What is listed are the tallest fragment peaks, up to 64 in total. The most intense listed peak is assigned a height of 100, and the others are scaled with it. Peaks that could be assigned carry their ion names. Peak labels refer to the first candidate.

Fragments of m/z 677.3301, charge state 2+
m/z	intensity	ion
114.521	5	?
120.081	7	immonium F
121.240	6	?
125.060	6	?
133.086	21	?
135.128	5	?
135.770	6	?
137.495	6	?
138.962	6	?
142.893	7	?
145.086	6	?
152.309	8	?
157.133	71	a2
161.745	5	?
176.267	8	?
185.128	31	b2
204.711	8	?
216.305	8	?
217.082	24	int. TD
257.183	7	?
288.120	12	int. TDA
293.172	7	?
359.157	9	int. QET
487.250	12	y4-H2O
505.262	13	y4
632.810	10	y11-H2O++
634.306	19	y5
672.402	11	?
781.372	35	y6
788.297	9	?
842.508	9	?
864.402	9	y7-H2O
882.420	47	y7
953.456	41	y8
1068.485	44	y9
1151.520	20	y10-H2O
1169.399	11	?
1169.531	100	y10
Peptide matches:
  AITDATFEQETK | 99%
PTMs: none
Theoretical neutral mass: 1352.6460 Da
Precursor mass error: -0.2 ppm
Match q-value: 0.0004
Observed mass: 1352.646 Da

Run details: This one is from Streptococcus pneumoniae. Experimental condition: strain: CCUG 17113; material: intact cells (surface-shaved peptides); medium: Columbia agar with 5% horse blood; time: 18 h (stationary phase); extract: trypsin surface shaving; method: Orbitrap Fusion Lumos, DDA. The proteins had been digested by trypsin.